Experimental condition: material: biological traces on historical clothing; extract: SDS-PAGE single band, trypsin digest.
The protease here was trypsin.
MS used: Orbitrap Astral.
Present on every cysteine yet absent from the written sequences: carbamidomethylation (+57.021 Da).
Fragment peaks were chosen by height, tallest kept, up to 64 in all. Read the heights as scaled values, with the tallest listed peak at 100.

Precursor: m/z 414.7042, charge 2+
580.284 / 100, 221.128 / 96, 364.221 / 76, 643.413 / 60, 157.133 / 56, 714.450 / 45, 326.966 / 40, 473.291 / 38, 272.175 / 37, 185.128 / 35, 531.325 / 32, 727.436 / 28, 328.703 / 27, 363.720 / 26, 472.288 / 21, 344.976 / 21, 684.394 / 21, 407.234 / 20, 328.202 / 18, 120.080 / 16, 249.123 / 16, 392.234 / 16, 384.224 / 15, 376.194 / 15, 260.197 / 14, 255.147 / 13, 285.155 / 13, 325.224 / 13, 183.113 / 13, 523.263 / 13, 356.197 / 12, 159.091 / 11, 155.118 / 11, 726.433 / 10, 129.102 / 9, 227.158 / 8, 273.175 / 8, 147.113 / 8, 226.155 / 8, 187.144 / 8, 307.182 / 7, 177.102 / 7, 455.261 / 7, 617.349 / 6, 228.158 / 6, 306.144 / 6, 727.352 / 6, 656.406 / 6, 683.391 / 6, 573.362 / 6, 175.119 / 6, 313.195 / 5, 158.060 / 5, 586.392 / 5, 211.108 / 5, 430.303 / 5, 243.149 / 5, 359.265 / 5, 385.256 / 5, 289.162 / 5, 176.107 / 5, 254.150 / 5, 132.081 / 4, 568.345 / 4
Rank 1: TFGFSGGR
ID confidence: 99%
Elemental formula: C37H53N11O11; Calculated mass: 827.3926 Da; Mass error: +1.5 ppm; Cleavages seen: 6 of 7; Residues whose order the peaks leave open: none
Peaks accounted for:
  120.08 imm F
  175.12 y1
  221.13 a2
  249.12 b2
  289.16 y3
  306.14 b3
  376.19 y4
  523.26 y5
  580.28 y6
  727.35 y7
Probably mixed in: LAGGVAVIK (2+), giving y1 147.11, b2 185.13, y2 260.20, y3 359.27, y4 430.30, b7 568.35, y6 586.39, y7 643.41, y8 714.45